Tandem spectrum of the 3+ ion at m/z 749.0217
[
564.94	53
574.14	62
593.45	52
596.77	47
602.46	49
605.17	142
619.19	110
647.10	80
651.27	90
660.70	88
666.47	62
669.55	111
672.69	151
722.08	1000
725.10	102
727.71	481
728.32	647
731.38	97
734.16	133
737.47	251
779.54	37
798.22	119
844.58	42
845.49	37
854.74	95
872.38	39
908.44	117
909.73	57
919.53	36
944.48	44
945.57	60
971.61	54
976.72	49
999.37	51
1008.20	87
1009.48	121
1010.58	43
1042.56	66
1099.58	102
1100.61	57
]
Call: TEELNREVAGHTEQLQ[Deamidated]M[Oxidation]SR (prob. 75%); alternatively TEELNREVAGHTEQ[Deamidated]LQM[Oxidation]SR (prob. 20%)
Positional isomers that this scan does not fully resolve.
From protein: Keratin, type I cytoskeletal 19 (KRT19, P08727); Precursor neutral mass: 2244.043 Da
Annotated peaks, assuming the first: 651.27: y5; 779.54: y6; 908.44: y7; 1009.48: y8; 602.46: y10++; 1008.20: y17++; 672.69: y17+++; 872.38: b7; 971.61: b8; 1042.56: b9; 1099.58: b10; 619.19: b11++; 669.55: b12++; 734.16: b13++; 798.22: b14++; 854.74: b15++; 725.10: b13-H2O++; 1010.58: y8 iso1; 1100.61: b10 iso1

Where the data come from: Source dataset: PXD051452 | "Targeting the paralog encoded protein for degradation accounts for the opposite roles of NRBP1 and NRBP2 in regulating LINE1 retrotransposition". The sample was sourced from Homo sapiens. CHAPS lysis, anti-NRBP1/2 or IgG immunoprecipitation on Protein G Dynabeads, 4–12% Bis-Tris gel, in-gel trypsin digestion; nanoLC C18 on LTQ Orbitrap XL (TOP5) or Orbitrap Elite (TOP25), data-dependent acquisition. Sample conditions: strain: MCF-7; material: cells; extract: immunoprecipitate, in-gel trypsin digest. Protease: trypsin. Expect fragment mass errors of up to 0.5 m/z.